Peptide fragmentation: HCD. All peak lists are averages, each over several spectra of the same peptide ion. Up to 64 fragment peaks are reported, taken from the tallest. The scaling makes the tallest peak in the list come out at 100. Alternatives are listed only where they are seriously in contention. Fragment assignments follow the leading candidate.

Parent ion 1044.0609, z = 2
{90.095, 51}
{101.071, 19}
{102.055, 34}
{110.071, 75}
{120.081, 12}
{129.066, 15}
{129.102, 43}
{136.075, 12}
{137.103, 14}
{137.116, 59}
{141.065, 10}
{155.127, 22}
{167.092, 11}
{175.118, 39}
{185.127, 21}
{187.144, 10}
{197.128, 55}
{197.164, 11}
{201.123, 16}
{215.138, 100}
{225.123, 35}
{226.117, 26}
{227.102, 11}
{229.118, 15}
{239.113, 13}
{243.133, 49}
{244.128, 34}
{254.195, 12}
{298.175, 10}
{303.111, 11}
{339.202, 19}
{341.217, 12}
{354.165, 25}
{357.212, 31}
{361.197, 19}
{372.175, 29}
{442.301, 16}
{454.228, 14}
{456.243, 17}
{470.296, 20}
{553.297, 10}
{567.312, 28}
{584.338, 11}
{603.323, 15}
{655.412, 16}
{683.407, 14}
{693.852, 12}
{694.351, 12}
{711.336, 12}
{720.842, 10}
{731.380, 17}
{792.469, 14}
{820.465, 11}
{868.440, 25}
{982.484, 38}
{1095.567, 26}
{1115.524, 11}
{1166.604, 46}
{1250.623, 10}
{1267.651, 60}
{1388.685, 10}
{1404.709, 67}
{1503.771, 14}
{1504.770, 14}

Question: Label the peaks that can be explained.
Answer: 215.138 is internal-EI-CO, 110.071 is Imm-H, 1404.709 is y11, 1267.651 is y10, 243.133 is internal-EI, 1166.604 is y9, 175.118 is y1, 982.484 is y7, 225.123 is internal-EI-H2O, 102.055 is Imm-E, 244.128 is b2, 357.212 is b3, 567.312 is b5-NH3, 226.117 is b2-H2O, 1095.567 is y8, 868.440 is y6, 185.127 is internal-AI, 470.296 is b4, 101.071 is Imm-Q, 339.202 is b3-H2O, 361.197 is y2, 456.243 is internal-DILN, 731.380 is y5, 201.123 is internal-DI-CO, 442.301 is a4, 655.412 is a6, 229.118 is internal-DI, 603.323 is y4, 1504.770 is y12 M+1, 683.407 is b6, 1503.771 is y12, 792.469 is a7, 239.113 is internal-HT, 341.217 is internal-ILN, 694.351 is y11-NH3^2+, 693.852 is y11-H2O^2+, 227.102 is b2-NH3, 820.465 is b7, 584.338 is b5, 1250.623 is y10-NH3

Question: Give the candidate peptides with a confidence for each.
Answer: KDILNVHTAINHQEIWR - 99%

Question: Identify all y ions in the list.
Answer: y1, y2, y4, y5, y6, y7, y8, y9, y10, y11 and y12.

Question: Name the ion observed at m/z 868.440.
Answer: m/z 868.440 corresponds to y6, i.e. the last 6 residues (HQEIWR), charge 1+.

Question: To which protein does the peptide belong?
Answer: 2-isopropylmalate synthase (leuA, P09151), residues 252 to 268.